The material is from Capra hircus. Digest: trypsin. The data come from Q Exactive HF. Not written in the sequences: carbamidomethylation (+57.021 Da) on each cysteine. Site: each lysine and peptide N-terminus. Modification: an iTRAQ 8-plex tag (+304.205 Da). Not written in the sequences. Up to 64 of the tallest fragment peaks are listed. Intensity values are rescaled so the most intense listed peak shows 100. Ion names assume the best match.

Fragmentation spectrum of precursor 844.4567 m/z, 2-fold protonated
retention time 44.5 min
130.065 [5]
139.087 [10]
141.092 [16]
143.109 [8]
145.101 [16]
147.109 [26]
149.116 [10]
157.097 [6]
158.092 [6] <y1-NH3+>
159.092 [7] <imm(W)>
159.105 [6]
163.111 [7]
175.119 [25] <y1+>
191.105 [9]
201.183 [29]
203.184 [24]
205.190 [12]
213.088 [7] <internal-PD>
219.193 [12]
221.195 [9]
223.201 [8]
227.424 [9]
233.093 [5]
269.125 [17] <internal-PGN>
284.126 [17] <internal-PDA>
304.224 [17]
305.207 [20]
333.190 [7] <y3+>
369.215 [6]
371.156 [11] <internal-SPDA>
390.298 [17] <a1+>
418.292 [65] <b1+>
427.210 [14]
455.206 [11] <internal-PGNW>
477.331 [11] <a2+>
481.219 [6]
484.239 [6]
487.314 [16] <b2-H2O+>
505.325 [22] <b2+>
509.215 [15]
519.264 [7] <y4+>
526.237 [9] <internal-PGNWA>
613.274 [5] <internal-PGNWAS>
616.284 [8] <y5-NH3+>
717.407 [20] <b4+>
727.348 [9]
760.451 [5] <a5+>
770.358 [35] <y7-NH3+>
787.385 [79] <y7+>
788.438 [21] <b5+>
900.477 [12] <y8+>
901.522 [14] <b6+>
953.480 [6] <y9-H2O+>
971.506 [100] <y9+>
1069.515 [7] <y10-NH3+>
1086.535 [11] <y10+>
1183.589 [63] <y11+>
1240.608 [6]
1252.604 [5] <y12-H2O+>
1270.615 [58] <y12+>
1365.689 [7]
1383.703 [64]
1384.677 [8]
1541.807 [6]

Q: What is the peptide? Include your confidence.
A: LSPDAIPGNWASR (confidence 99%)

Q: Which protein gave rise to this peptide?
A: Fatty acid synthase (A0A8C2RSK8), residues 1863 to 1875 (other genes whose proteins hold it: 3).